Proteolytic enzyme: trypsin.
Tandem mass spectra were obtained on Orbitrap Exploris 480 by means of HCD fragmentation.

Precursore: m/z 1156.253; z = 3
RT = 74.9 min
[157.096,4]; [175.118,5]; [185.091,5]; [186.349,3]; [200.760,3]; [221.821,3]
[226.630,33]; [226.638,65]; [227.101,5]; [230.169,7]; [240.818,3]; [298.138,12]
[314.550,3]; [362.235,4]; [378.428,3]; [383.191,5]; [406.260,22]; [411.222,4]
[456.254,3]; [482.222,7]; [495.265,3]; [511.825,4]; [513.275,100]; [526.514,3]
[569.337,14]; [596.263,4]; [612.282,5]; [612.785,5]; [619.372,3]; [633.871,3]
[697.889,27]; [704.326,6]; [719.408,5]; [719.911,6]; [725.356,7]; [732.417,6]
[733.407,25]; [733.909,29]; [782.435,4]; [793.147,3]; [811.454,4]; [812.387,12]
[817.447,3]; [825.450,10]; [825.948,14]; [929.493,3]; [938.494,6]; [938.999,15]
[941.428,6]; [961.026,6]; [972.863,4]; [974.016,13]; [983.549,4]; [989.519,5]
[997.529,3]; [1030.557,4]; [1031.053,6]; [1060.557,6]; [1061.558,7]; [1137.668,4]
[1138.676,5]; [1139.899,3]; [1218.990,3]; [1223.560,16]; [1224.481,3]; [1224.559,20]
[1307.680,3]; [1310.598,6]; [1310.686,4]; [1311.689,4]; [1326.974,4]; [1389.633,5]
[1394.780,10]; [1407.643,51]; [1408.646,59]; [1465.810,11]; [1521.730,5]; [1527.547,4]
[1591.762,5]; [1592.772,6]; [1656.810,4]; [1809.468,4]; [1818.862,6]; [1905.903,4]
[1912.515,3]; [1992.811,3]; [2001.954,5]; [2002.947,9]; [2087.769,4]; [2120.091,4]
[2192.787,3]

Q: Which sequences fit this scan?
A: (tmtpro)-TPSK(tmtpro)DQEAPSPEALPSPGQESPDGPSPR [0.99]

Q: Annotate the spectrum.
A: y5 (513.275) | y14 13C (1408.646) | y14 (1407.643) | b8²⁺ 13C (733.909) | b7²⁺ (697.889) | b8²⁺ (733.407) | b1 (406.260) | y12 13C (1224.559) | y12 (1223.560) | b10²⁺ 13C (825.948) | b5²⁺ (569.337) | b13²⁺ (974.016) | internal-EAP (298.138) | y8 (812.387) | b8 (1465.810) | b10²⁺ (825.450) | b7 (1394.780) | y20 13C (2002.947) | y7 (725.356) | internal-PSPEA (482.222) | internal-PSK(tmtpro)D (732.417) | b14²⁺ 13C (1031.053) | b12²⁺ (938.494) | y9 (941.428) | y13 (1310.598) | y16 13C (1592.772) | y14²⁺ (704.326) | y16 (1591.762) | internal-PSK(tmtpro)DQE (989.519) | y1 (175.118) | internal-PS (185.091) | y12²⁺ 13C (612.785) | internal-PE (227.101) | y12²⁺ (612.282) | y14-H2O (1389.633) | y20 (2001.954) | b5 13C (1138.676) | internal-PSPGQE (596.263) | b5 (1137.668) | b4²⁺ (511.825) | internal-PEAL (411.222) | internal-PS-CO (157.096) | b14²⁺ (1030.557) | y5-H2O (495.265) | y4 (456.254) | b12-H2O²⁺ (929.493)